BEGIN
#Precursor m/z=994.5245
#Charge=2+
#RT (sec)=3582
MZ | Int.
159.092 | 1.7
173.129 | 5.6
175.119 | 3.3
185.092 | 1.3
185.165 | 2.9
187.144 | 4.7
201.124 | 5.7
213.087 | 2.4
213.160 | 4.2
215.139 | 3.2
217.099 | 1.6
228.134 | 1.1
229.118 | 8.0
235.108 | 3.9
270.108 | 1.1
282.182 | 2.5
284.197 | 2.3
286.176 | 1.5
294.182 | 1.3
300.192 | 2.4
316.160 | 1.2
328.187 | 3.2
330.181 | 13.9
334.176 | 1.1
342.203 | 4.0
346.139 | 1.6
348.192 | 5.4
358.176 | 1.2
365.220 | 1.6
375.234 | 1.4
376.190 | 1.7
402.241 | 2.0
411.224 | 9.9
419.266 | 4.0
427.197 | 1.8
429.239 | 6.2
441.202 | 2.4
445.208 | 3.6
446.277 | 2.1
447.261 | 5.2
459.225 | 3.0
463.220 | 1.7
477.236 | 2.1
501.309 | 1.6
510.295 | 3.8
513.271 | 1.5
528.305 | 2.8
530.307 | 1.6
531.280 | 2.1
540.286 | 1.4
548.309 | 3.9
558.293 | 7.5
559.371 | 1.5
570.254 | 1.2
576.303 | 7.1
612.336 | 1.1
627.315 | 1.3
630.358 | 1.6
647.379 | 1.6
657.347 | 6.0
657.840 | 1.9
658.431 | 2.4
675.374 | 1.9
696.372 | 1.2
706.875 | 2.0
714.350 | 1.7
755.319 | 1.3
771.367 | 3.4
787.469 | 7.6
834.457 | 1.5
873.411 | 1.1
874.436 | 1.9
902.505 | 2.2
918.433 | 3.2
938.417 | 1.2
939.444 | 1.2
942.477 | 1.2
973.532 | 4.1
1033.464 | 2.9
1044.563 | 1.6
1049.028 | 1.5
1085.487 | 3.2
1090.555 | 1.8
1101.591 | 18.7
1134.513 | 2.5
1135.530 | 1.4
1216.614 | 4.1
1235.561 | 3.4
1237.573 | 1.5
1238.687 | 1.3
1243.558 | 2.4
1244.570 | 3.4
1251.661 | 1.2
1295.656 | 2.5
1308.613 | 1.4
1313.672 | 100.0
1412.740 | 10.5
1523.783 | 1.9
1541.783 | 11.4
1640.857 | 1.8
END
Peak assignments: y1 at 175.12; y3 at 375.23; y4 at 446.28; y6 at 658.43; y7 at 787.47; y9 at 973.53; y10 at 1044.56; y11 at 1101.59; y12 at 1216.61; y13 at 1313.67; y13^2 at 657.35; y14 at 1412.74; y14^2 at 706.88; y15 at 1541.78; y16 at 1640.86; b2 at 235.11; b3 at 348.19; b4 at 447.26; b5 at 576.30; b6 at 675.37; y13-18 at 1295.66; y15-18 at 1523.78; b2-18 at 217.10; b3-18 at 330.18; b5-18 at 558.29; a4 at 419.27; a5 at 548.31; a6 at 647.38; internal SL-28 at 173.13; internal PD-28 at 185.09; internal LV-28 at 185.17; internal SL at 201.12; internal PD at 213.09; internal LV at 213.16; internal VE at 229.12; internal PDG at 270.11; internal SLV-18 at 282.18; internal VIA at 284.20; internal SLV at 300.19; internal VEV at 328.19; internal LVE at 342.20; internal EVPD at 441.20
Top hit: FSLVEVPDGAADEVIASLR
ID confidence: 99%
Explained intensity: 70% | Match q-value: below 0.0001 | Protein: RNA helicase (deaD, Q0RTL3) | Location: 571-589 | Species: Frankia alni | Precursor neutral mass: 1987.034 Da | Residues the ladder does not order: F1-S2, A11-D12, V14-I15, S17-L18

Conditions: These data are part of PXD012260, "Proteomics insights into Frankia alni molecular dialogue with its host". The material is from Frankia alni ACN14a. Sample details: strain: ACN14a. Digestion: trypsin. Acquisition instrument: Q Exactive.